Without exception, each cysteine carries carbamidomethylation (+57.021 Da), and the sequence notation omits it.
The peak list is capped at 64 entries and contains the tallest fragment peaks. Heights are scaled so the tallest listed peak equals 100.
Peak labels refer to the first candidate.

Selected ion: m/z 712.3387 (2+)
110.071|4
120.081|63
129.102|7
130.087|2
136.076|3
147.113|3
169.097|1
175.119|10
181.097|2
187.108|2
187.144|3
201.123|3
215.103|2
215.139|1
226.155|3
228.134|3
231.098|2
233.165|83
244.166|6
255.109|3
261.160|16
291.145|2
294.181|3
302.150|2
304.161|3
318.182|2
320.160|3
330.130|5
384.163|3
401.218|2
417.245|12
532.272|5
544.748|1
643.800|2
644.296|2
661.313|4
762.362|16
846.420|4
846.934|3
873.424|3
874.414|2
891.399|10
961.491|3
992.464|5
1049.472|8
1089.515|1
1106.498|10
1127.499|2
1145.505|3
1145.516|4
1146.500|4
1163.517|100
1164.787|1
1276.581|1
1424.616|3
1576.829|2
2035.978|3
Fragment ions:
175.119 → y1 +R
304.161 → y2 +E
417.245 → y3 +L
532.272 → y4 +D
661.313 → y5 +E
762.362 → y6 +T
891.399 → y7 +E
992.464 → y8 +T
1049.472 → y9 +G
1106.498 → y10 +G
1163.517 → y11 +G
261.160 → b2 +FI
318.182 → b3 +G
544.748 → y10-H2O²⁺
1145.505 → y11-H2O
1146.500 → y11-NH3
644.296 → b7-H2O
233.165 → a2
228.134 → int. IGG
231.098 → int. TE
120.081 → immonium F
Peptide: FIGGGTETEDLER (0.99)
PTMs: none
Explained intensity: 79%
Backbone bonds with an ion: 11 of 12
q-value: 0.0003
Species: Nematostella vectensis
Precursor neutral mass: 1422.663 Da
Residues whose order the peaks leave open: F1-I2

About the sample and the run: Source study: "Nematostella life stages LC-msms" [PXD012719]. Sample: Nematostella vectensis. The digesting enzyme was trypsin. Acquisition was done on Q Exactive. Fragments with a clear isotope pattern were recalculated as singly charged ions.